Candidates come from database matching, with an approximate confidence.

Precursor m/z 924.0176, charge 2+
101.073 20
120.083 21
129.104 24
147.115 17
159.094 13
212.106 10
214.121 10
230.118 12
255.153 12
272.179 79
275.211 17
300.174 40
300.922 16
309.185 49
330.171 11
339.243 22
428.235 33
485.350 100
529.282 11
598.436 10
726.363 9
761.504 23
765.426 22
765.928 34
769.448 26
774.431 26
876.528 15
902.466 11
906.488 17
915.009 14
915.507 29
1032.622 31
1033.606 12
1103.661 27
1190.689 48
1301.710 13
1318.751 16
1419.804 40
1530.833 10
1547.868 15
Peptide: WIQTQSAGVDYLPLKK
Match confidence: 99%
Next best: none
Modifications: none; Formula: C86H135N21O24; Theoretical neutral mass: 1845.9989 Da; Precursor error: +11.8 ppm; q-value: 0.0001; Measured neutral mass: 1846.021 Da; Stretches of unproven order: W1-I2, G8-V9, P13-L14
Identified fragments: y4 = 485.350 | a2 = 272.179 | y11 = 1190.689 | b2 = 300.174 | y13 = 1419.804 | y14-NH3++ = 765.928 | b3 = 428.235 | y9 = 1032.622 | parent-NH3++ = 915.507 | y10 = 1103.661 | y14++ = 774.431 | y1-H2O = 129.104 | y6 = 761.504 | internal-PLK = 339.243 | y14-H2O++ = 765.426 | imm(Q) = 101.073 | y1 = 147.115 | y2 = 275.211 | y12 = 1318.751 | y7 = 876.528 | y14 = 1547.868 | parent-H2O++ = 915.009 | imm(W) = 159.094 | internal-QT = 230.118 | b4 = 529.282 | y5 = 598.436 | internal-QT-H2O = 212.106 | y14-NH3 = 1530.833 | b6-H2O = 726.363

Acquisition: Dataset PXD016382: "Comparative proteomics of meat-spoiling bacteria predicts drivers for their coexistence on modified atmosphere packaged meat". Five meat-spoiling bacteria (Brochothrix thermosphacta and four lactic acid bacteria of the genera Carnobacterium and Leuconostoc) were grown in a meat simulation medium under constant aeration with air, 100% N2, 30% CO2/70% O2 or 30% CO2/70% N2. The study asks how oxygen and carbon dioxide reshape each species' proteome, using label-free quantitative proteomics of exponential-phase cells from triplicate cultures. The sample: material: bacterial cells; medium: meat simulation medium; time: exponential growth phase. Enzyme used for proteolysis: trypsin. Which instrument and fragmentation? Q Exactive HF-X and HCD.